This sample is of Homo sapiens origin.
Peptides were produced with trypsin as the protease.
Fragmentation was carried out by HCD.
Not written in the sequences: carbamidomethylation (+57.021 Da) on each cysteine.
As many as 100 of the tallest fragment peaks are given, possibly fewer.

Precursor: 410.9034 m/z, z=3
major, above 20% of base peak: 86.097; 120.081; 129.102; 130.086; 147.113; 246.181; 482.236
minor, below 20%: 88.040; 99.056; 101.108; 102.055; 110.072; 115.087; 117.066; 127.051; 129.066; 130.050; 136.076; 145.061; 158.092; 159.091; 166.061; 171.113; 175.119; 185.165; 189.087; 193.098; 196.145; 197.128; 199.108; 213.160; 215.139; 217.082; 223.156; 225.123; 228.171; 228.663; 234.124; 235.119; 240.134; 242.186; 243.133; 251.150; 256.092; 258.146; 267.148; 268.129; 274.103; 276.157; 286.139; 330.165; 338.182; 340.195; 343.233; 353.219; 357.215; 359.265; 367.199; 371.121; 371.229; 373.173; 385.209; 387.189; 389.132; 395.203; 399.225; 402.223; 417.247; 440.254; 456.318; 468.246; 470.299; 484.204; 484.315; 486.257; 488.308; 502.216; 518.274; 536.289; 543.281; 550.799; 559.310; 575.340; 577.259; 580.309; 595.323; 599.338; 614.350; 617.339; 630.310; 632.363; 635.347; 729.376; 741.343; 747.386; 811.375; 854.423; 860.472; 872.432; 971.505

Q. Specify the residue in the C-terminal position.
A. K, lysine.

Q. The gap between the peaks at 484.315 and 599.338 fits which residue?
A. The match is aspartate (D): gap 115.023, residue mass 115.027.

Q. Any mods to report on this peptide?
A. No modifications to list.

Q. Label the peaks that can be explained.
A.
| m/z | ion |
|---|---|
| 147.113 | y1 |
| 246.181 | y2 |
| 359.265 | y3 |
| 488.308 | y4 |
| 575.340 | y5 |
| 632.363 | y6 |
| 747.386 | y7 |
| 860.472 | y8 |
| 559.310 | y10++ |
| 242.186 | b2 |
| 371.229 | b3 |
| 484.315 | b4 |
| 599.338 | b5 |
| 872.432 | b8 |
| 129.102 | y1-H2O |
| 130.086 | y1-NH3 |
| 228.171 | y2-H2O |
| 470.299 | y4-H2O |
| 614.350 | y6-H2O |
| 729.376 | y7-H2O |
| 971.505 | y9-H2O |
| 486.257 | y9-H2O++ |
| 550.799 | y10-NH3++ |
| 353.219 | b3-H2O |
| 854.423 | b8-H2O |
| 343.233 | a3 |
| 456.318 | a4 |
| 117.066 | internal GS-CO |
| 127.051 | internal GS-H2O |
| 145.061 | internal GS |
| 185.165 | internal IV-CO |
| 189.087 | internal SE-CO |
| 213.160 | internal IV |
| 215.139 | internal EI-CO |
| 217.082 | internal SE |
| 225.123 | internal EI-H2O |
| 240.134 | internal KE-H2O |
| 243.133 | internal EI |
| 256.092 | internal GSE-H2O |
| 258.146 | internal KE |
| 274.103 | internal GSE |
| 286.139 | internal IDG |
| 330.165 | internal SEI |
| 373.173 | internal IDGS |
| 387.189 | internal GSEI |
| 389.132 | internal DGSE |
| 86.097 | immonium L/I |
| 88.040 | immonium D |
| 101.108 | immonium K |
| 102.055 | immonium E |

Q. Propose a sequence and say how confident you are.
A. LKEIDGSEIVK
Probability correct: 99%

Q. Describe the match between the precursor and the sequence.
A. Theoretical m/z 410.9028; mass error +1.3 ppm.

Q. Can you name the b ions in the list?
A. b2, b3, b4, b5 and b8.